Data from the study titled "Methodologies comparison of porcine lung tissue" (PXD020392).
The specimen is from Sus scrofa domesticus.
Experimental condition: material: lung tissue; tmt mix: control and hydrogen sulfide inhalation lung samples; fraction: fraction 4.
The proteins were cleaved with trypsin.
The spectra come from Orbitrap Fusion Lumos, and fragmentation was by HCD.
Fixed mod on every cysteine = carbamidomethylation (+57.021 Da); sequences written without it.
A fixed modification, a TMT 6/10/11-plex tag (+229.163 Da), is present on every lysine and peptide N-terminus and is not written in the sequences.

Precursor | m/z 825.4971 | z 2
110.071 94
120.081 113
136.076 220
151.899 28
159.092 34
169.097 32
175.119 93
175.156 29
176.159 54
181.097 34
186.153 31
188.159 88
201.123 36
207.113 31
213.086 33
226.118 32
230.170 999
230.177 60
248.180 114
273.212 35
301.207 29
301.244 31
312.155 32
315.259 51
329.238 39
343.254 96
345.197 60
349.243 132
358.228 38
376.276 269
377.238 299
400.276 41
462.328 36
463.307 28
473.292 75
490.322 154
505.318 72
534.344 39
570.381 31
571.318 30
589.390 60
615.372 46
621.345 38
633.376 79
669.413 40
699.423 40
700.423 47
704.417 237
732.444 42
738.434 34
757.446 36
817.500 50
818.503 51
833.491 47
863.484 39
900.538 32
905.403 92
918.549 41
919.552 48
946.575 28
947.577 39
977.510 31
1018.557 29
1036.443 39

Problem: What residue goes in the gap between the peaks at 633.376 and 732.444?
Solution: The step is 99.068; valine (V) has residue mass 99.068 and matches it.

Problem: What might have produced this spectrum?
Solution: FIVDLTVQEK
P(correct): 0.99
Competing matches: none close

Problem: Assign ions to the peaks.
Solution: whole tag = 230.170, b1 = 377.238, y1 = 376.276, b4 = 704.417, b2 = 490.322, a1 = 349.243, F immonium = 120.081, y3 = 633.376, y2 = 505.318, b3 = 589.390, b5+i = 818.503, b5 = 817.500, b6+i = 919.552, y5 = 833.491, y4 = 732.444, b6 = 918.549, a2 = 462.328, b6-H2O = 900.538, y6 = 946.575

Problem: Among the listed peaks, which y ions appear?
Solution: y1, y2, y3, y4, y5 and y6.